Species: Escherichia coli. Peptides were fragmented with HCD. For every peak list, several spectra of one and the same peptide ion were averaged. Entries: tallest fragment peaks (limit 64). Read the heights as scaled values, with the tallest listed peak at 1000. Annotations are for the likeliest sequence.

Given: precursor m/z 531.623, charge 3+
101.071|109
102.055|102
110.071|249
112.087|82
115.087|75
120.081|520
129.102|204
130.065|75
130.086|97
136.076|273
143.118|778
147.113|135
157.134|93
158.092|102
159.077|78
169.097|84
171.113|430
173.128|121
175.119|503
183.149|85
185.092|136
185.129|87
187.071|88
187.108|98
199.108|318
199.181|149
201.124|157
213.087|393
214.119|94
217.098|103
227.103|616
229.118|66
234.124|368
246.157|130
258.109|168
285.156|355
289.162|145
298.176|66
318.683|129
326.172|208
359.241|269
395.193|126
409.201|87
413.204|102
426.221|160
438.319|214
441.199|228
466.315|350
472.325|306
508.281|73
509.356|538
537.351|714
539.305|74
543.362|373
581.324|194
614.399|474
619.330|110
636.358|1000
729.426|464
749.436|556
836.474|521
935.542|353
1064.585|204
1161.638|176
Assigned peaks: 636.358: y6; 143.118: a2; 227.103: PE internal; 749.436: y7; 836.474: y8; 120.081: Imm-F; 175.119: y1; 171.113: b2; 285.156: b3; 935.542: y9; 199.108: PE-CO internal; 110.071: Imm-H; 326.172: PEV internal; 1064.585: y10; 581.324: y11^2; 1161.638: y11; 426.221: y4; 201.124: SL internal; 289.162: y3; 318.683: y6^2; 173.128: SL-CO internal; 619.330: y6-NH3; 413.204: PEVS internal; 102.055: Imm-E; 158.092: y1-NH3; 187.108: VS internal; 214.119: VN internal; 169.097: VS-H2O internal; 112.087: Imm-R-NH3; 539.305: y5; 229.118: EV internal; 298.176: SLP internal
Best match: AVNFPEVSLPLHGGR
Confidence: very high
PTMs: none
Calculated monoisotopic mass: 1591.8471 Da
Bonds covered: 12 of 14
Source protein: D-3-phosphoglycerate dehydrogenase (serA, P0A9T0)
Taxon: Escherichia coli
Order not shown by the fragments: A1-V2